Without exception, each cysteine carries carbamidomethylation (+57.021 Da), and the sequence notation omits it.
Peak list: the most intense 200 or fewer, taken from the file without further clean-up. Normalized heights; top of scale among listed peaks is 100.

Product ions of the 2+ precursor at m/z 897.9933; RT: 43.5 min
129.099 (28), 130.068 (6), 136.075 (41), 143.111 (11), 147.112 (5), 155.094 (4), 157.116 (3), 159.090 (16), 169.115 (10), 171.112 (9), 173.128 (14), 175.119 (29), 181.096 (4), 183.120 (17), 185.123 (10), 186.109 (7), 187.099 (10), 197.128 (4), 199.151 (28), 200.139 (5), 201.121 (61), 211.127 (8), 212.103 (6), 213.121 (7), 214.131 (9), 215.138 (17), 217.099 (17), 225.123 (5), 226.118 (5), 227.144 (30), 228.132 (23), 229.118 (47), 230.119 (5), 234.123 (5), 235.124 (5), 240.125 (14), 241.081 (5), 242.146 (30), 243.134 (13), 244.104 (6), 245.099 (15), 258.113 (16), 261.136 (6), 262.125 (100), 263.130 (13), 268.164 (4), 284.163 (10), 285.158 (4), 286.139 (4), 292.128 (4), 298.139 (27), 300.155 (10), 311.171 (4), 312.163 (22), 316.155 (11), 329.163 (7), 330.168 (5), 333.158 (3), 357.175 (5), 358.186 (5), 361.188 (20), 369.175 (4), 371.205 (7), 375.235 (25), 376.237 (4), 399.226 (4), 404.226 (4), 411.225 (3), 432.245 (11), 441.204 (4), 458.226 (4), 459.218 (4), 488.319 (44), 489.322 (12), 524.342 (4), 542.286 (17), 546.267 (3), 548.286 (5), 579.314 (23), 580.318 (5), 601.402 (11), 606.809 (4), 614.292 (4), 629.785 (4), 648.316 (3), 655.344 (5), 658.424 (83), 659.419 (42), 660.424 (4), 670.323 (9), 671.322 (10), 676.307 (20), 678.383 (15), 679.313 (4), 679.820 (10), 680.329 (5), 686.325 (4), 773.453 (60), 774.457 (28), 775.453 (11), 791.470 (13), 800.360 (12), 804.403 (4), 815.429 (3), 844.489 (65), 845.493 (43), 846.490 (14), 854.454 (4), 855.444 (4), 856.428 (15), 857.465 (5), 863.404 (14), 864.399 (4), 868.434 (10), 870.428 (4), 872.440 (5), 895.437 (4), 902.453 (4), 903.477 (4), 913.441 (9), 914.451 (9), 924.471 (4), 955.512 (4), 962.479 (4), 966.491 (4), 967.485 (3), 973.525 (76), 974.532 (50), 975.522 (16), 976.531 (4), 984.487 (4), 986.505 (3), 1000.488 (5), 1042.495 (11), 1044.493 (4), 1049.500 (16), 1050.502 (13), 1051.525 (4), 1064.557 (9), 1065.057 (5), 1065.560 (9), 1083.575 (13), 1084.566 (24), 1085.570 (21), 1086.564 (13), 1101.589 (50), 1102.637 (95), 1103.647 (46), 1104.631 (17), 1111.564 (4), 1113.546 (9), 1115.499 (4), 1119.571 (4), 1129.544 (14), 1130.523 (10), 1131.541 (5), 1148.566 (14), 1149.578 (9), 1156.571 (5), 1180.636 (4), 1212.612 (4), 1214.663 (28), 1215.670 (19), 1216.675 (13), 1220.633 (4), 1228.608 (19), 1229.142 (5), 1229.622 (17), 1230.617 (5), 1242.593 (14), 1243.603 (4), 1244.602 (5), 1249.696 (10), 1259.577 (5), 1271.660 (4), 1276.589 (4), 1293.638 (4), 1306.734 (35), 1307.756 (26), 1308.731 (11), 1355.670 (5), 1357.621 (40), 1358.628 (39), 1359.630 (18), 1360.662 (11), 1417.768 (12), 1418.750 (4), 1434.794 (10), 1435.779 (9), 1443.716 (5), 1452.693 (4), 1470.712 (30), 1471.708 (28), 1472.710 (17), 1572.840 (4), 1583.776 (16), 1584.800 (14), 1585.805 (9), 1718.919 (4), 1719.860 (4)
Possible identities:
1. FNVQGFPTILVFGLDK (0.99)
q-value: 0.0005 | Precursor neutral mass: 1793.972 Da
Fragment assignments: 147.112 -> y1+ +K, 432.245 -> y4+ +GLD, 579.314 -> y5+ +F, 678.383 -> y6+ +V, 791.470 -> y7+ +L, 1102.637 -> y10+ +PTI, 1249.696 -> y11+ +F, 1306.734 -> y12+ +G, 1434.794 -> y13+ +Q, 361.188 -> b3+ +FNV, 546.267 -> b5+ +QG, 773.453 -> y7-H2O+, 1417.768 -> y13-NH3+, 244.104 -> b2-H2O+, 676.307 -> b6-NH3+, 986.505 -> b9-H2O+, 234.123 -> a2+, 580.318 -> y5+ M+1, 774.457 -> y7-H2O+ M+1, 775.453 -> y7-H2O+ M+2, 1103.647 -> y10+ M+1

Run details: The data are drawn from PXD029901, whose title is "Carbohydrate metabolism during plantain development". The analysed material came from Musa AAB Group. The sample: material: fruit pulp; extract: phenol extraction, ammonium acetate precipitation, tryptic digest. Peptides were produced with trypsin as the protease. The measurements were made on Q Exactive.